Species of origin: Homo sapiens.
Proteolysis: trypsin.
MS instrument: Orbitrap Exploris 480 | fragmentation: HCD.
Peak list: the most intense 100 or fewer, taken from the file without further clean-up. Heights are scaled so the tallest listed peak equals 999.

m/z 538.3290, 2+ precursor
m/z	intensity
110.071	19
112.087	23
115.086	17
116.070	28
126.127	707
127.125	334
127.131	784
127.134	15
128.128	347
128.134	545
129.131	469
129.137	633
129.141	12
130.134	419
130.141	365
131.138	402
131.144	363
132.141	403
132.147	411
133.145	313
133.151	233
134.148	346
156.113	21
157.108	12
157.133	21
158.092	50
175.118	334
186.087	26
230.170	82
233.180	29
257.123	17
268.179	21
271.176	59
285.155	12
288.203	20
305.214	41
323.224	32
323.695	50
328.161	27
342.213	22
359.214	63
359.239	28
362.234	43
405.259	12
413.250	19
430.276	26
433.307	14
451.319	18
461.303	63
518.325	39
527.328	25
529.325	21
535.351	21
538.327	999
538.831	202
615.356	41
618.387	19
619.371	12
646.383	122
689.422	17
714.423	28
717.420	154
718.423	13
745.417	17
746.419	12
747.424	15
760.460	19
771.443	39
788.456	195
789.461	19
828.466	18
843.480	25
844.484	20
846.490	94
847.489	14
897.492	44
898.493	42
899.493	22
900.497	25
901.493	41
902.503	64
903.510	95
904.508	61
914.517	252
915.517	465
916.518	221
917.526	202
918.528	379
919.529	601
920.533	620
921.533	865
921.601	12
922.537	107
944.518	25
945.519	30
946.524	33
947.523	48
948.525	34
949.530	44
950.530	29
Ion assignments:
| m/z | ion |
|---|---|
| 175.12 | y1 |
| 288.20 | y2 |
| 359.24 | y3 |
| 430.28 | y4 |
| 615.36 | y6 |
| 714.42 | y7 |
| 362.23 | b1 |
| 461.30 | b2 |
| 518.33 | b3 |
| 646.38 | b4 |
| 717.42 | b5 |
| 788.46 | b6 |
| 157.11 | y1-H2O |
| 158.09 | y1-NH3 |
| 271.18 | y2-NH3 |
| 342.21 | y3-NH3 |
| 413.25 | y4-NH3 |
| 433.31 | a2 |
| 618.39 | a4 |
| 689.42 | a5 |
| 760.46 | a6 |
| 529.33 | parent-H2O(2+) |
| 538.33 | parent(2+) |
| 257.12 | int GQA |
| 285.16 | int VGQ |
| 328.16 | int GQAA |
| 112.09 | imm. R-NH3 |
| 305.21 | whole tag |
| 126.13 | reporter |
| 127.13 | reporter |
| 127.13 | reporter |
| 127.13 | reporter |
| 128.13 | reporter |
| 128.13 | reporter |
| 129.13 | reporter |
| 129.14 | reporter |
| 129.14 | reporter |
| 130.13 | reporter |
| 130.14 | reporter |
| 131.14 | reporter |
| 131.14 | reporter |
| 132.14 | reporter |
| 132.15 | reporter |
| 133.15 | reporter |
| 133.15 | reporter |
| 134.15 | reporter |
| 538.83 | parent(2+) M+1 |
| 718.42 | b5 M+1 |
| 789.46 | b6 M+1 |
Possible peptides:
1. [TMTpro]-GVGQAAIR: 0.99
Modified residues: a TMTpro tag on the N-terminus | Molecular formula: C40[13C]7H83N13[15N]2O13 | Bond coverage: 7 of 7 | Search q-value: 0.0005 | Taxon: Homo sapiens